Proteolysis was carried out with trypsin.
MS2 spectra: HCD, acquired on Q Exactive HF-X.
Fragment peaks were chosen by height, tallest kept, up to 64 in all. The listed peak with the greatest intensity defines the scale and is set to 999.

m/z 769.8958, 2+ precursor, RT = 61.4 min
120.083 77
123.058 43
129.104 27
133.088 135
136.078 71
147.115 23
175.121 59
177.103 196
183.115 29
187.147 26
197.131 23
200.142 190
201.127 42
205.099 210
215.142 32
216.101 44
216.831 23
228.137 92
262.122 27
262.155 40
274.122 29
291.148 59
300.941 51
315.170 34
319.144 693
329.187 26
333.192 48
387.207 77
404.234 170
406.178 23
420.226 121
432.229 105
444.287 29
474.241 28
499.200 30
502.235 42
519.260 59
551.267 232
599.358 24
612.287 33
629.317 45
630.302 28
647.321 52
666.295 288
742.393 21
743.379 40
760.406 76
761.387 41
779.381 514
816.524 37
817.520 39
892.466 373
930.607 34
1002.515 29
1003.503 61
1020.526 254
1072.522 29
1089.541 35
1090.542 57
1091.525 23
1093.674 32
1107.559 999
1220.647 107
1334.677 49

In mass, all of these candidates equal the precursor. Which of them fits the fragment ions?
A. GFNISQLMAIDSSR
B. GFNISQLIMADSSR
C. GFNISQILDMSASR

The answer is C. Per candidate, the matched b and y ions number 14 for A, 15 for B and 18 for C.

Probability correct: 99%
Marked peaks: 120.083 [F immonium], 175.121 [y1], 177.103 [a2], 183.115 [internal-IS-H2O], 200.142 [internal-NI-CO], 201.127 [internal-IS], 205.099 [b2], 216.101 [internal-SQ], 228.137 [internal-NI], 262.122 [internal-FN], 262.155 [y2], 291.148 [a3], 315.170 [internal-NIS], 319.144 [b3], 329.187 [internal-ISQ], 333.192 [y3], 404.234 [a4], 420.226 [y4], 432.229 [b4], 502.235 [b5-NH3], 519.260 [b5], 551.267 [y5], 629.317 [b6-H2O], 630.302 [b6-NH3], 647.321 [b6], 666.295 [y6], 742.393 [b7-H2O], 743.379 [b7-NH3], 760.406 [b7], 761.387 [prec-NH3^2], 779.381 [y7], 892.466 [y8], 1002.515 [y9-H2O], 1003.503 [y9-NH3], 1020.526 [y9], 1089.541 [y10-H2O], 1090.542 [y10-NH3], 1107.559 [y10], 1220.647 [y11], 1334.677 [y12]